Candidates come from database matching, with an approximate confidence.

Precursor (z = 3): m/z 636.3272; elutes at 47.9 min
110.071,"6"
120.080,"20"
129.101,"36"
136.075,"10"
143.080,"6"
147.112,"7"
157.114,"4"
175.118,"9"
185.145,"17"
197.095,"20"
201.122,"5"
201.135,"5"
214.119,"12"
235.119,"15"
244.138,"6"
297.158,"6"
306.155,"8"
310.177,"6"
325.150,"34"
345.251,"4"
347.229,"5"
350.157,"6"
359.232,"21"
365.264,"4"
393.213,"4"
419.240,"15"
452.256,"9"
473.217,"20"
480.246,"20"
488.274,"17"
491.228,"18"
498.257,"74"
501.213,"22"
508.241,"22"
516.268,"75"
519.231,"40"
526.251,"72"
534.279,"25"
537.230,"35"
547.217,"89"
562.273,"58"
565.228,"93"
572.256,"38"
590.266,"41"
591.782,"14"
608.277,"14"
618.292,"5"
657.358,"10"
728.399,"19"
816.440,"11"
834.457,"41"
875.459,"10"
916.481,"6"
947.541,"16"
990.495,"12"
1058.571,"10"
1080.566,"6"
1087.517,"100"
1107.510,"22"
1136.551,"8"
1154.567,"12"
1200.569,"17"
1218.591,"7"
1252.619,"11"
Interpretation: PHAIVPSNTDFAFSLYK - 90%
Modified residues: none | Chemical formula: C90H131N21O25 | Calculated mass: 1905.9625 Da | Mass error: -1.4 ppm | Bond coverage: 10 of 16 | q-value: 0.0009 | Cleavage: one end was not made by the enzyme | Stretches of unproven order: P1-H2, V5-N8, F13-L15
Assignments: 110.07 [Imm-H] | 120.08 [Imm-F] | 129.10 [y1-H2O+] | 136.08 [Imm-Y] | 147.11 [y1+] | 235.12 [b2+] | 306.16 [b3+] | 310.18 [y2+] | 419.24 [b4+] | 508.24 [b10-NH3++] | 657.36 [y5+] | 728.40 [y6+] | 816.44 [b8+] | 875.46 [y7+] | 990.50 [y8+]

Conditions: Digestion enzyme: trypsin.